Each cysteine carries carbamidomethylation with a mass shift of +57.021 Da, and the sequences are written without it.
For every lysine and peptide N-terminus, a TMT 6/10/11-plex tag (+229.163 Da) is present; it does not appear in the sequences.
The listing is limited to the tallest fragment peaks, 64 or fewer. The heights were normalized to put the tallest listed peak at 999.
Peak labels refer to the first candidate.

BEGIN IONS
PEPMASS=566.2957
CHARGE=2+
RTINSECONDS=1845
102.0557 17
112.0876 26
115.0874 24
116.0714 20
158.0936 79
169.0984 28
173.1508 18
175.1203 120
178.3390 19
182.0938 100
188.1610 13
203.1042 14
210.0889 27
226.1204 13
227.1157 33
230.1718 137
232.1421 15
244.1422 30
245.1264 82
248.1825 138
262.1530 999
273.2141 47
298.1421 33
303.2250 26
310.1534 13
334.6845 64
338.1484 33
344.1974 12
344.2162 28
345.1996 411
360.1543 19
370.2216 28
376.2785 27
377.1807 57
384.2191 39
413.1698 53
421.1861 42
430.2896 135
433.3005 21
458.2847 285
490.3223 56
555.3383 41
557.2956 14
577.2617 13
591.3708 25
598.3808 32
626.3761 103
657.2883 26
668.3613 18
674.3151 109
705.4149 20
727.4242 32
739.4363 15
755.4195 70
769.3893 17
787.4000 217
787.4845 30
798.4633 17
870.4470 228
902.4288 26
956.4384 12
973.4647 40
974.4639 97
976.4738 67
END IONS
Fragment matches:
y1+: 175.1203
y2+: 262.1530
y3+: 377.1807
y5+: 577.2617
y6+: 674.3151
y7+: 787.4000
b1+: 345.1996
b2+: 458.2847
b3+: 555.3383
b4+: 626.3761
b5+: 755.4195
b6+: 870.4470
y1-NH3+: 158.0936
y2-H2O+: 244.1422
y2-NH3+: 245.1264
y3-NH3+: 360.1543
y6-NH3+: 657.2883
y7-H2O+: 769.3893
a2+: 430.2896
a4+: 598.3808
a5+: 727.4242
precursor-H2O++: 557.2956
internal PA: 169.0984
internal PAE: 298.1421
internal PAED: 413.1698
Imm-E: 102.0557
Imm-R-NH3: 112.0876
tag ion: 230.1718
Best candidate: DLPAEDSR
Certainty: very high, 99%
Competing matches: none close
Molecular formula: C44[13C]4H79N12[15N]O18
Monoisotopic mass: 1130.5771 Da
Intensity explained: 73%
Cleavages seen: 7 of 7
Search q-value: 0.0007

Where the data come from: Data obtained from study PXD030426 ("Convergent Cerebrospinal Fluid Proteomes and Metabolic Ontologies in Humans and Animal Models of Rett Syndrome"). Organisms in this study: Homo sapiens and Rattus norvegicus. Protein digestion was performed with trypsin. How were the spectra acquired? On Orbitrap Fusion Lumos, using HCD.